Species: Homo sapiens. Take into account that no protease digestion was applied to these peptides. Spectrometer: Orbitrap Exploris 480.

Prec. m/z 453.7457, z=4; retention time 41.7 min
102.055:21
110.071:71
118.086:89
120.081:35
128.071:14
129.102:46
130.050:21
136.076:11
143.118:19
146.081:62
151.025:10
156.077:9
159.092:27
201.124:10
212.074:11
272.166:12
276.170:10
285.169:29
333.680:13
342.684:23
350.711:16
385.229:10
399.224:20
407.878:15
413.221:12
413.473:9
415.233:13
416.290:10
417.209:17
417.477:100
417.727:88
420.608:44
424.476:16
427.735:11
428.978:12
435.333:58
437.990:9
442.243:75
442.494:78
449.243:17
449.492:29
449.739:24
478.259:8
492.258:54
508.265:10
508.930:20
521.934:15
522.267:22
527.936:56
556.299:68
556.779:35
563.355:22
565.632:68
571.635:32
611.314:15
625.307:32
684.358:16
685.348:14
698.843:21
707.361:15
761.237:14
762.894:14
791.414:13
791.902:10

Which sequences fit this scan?
HRFKDLGEEHFKGLV (confidence 99%)

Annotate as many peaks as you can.
Imm-E 102.055
Imm-H 110.071
y1 118.086
Imm-F 120.081
int. FK 276.170
b4++ 285.169
b5-H2O++ 333.680
b5++ 342.684
y6++ 350.711
b6++ 399.224
y7++ 415.233
y4 416.290
b10+++ 417.209
b7++ 427.735
prec-H2O++++ 449.243
prec-NH3++++ 449.492
prec-NH3++++ 13C 449.739
b8++ 492.258
y9++ 508.265
b12+++ 508.930
b13+++ 527.936
y10-NH3++ 556.299
b9++ 556.779
y5 563.355
b14+++ 565.632
b10++ 625.307
b5 684.358
b11++ 698.843
b12++ 762.894

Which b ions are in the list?
b4, b5, b6, b7, b8, b9, b10, b11, b12, b13 and b14.

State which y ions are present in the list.
y1, y4, y5, y6, y7 and y9.